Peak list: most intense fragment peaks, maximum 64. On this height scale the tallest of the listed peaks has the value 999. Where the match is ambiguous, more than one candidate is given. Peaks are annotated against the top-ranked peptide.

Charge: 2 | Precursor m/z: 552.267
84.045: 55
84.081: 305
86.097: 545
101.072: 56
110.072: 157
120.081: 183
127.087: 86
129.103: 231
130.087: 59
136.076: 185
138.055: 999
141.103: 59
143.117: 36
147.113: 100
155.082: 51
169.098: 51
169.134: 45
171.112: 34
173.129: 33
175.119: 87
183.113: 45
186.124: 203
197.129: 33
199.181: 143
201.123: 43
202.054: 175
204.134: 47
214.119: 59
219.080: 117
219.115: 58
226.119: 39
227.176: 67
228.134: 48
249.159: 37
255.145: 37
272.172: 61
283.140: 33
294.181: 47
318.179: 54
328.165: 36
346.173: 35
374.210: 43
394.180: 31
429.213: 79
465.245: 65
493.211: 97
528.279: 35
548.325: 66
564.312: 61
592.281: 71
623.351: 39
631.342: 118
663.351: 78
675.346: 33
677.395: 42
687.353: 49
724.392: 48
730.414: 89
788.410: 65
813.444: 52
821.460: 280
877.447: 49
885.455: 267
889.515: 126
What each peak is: 147.113 y1; 294.181 y2; 687.353 y5; 788.410 y6; 885.455 y7; 219.080 b2; 129.103 y1-H2O; 130.087 y1-NH3; 623.351 y5-CH4SO; 821.460 y7-CH4SO; 155.082 b2-CH4SO; 84.081 imm. K-NH3; 120.081 imm. F
Shortlist:
1. AM(ox)PTFM(ox)VFK | probable
Modified residues: oxidation on M2 and oxidation on M6 | Elemental formula: C51H78N10O13S2 | Calculated monoisotopic mass: 1102.5191 Da | Share of listed intensity explained: 27% | Bonds covered: 5 of 8 | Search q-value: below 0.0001 | Species: Verticillium dahliae | Precursor neutral mass: 1102.519 Da

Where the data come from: Organism of origin: Verticillium dahliae JR2. Recorded for this sample: strain: JR2; material: mycelium; medium: potato dextrose medium; time: 72 h growth; extract: GFP-Trap affinity pull-down. Digested with trypsin. The mass spectrometer used for acquisition was Q Exactive HF. Note that fragments of known charge are reported as if singly charged.